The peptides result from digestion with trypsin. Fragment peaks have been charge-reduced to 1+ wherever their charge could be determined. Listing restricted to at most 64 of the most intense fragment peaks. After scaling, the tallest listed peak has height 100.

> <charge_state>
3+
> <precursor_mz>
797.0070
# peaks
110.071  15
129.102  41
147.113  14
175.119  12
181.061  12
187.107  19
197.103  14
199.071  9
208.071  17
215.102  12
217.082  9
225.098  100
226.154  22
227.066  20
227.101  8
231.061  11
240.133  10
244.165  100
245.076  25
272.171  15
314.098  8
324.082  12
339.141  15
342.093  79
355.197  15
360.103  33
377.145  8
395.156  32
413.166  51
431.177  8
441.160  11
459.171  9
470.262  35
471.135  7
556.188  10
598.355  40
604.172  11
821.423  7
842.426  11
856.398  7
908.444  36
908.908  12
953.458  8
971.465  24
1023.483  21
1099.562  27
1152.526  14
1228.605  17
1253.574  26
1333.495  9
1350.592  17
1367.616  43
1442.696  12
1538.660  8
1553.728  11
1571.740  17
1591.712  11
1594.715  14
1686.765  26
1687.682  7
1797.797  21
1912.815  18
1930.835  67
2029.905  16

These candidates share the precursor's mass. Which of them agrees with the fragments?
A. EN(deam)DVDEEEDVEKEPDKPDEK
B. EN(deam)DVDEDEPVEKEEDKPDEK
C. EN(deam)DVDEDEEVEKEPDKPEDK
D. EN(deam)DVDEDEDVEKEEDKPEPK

Choice D, EN(deam)DVDEDEDVEKEEDKPEPK. Matching the b and y ions to the spectrum gives 7 for A, 9 for B, 9 for C and 17 for D.

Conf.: firm
Peak labels:
129.10 y1-H2O
147.11 y1
187.11 y3²⁺
215.10 internal DV
217.08 a2
226.15 y2-H2O
227.07 b2-H2O
227.10 internal PE
231.06 internal N(deam)D
244.17 y2
245.08 b2
342.09 b3-H2O
355.20 y3-H2O
360.10 b3
431.18 a4
441.16 b4-H2O
459.17 b4
470.26 y4
556.19 b5-H2O
598.36 y5
842.43 y7
953.46 y8-H2O
971.47 y8
1099.56 y9
1228.61 y10
1442.70 y12
1553.73 y13-H2O
1571.74 y13
1686.77 y14
1797.80 y15-H2O
1912.82 y16-H2O
1930.84 y16
2029.91 y17